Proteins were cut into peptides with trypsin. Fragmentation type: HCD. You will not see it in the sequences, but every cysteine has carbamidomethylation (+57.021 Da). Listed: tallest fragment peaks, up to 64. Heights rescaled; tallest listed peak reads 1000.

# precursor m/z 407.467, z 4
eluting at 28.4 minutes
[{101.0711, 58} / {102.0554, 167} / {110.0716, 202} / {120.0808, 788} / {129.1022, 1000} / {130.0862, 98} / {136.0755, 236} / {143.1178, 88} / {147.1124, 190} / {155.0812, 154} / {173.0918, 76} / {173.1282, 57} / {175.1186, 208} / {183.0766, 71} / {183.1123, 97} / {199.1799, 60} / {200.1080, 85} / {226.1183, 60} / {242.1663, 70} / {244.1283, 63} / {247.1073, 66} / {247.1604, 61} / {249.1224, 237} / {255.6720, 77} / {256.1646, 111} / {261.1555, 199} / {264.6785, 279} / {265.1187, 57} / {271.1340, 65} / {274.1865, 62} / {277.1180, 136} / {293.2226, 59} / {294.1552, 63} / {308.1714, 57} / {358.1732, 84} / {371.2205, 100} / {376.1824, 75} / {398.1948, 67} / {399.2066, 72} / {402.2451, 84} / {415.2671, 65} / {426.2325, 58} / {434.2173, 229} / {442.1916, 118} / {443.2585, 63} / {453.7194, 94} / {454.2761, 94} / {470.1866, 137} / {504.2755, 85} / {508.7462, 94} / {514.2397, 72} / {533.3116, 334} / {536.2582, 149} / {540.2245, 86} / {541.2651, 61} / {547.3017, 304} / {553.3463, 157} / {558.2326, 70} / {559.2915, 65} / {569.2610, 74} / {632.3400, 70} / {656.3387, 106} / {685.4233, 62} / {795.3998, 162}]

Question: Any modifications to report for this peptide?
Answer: Yes. Present: deamidation on N11.

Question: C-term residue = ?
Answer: K, lysine.

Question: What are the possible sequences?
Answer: LKNSLFEYQKN[Deamidated]NK (confidence 0.95)

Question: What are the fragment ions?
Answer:
* 101.07 = imm(Q)
* 102.06 = imm(E)
* 120.08 = imm(F)
* 129.10 = y(1)-H2O
* 130.09 = y(1)-NH3
* 136.08 = imm(Y)
* 147.11 = y(1)
* 244.13 = y(2)-NH3
* 261.16 = y(2)
* 358.17 = y(3)-H2O
* 376.18 = y(3)
* 415.27 = a(4)
* 426.23 = b(4)-NH3
* 443.26 = b(4)
* 453.72 = y(7)-H2O 2+
* 504.28 = y(4)
* 536.26 = y(8) 2+
* 632.34 = y(5)
* 795.40 = y(6)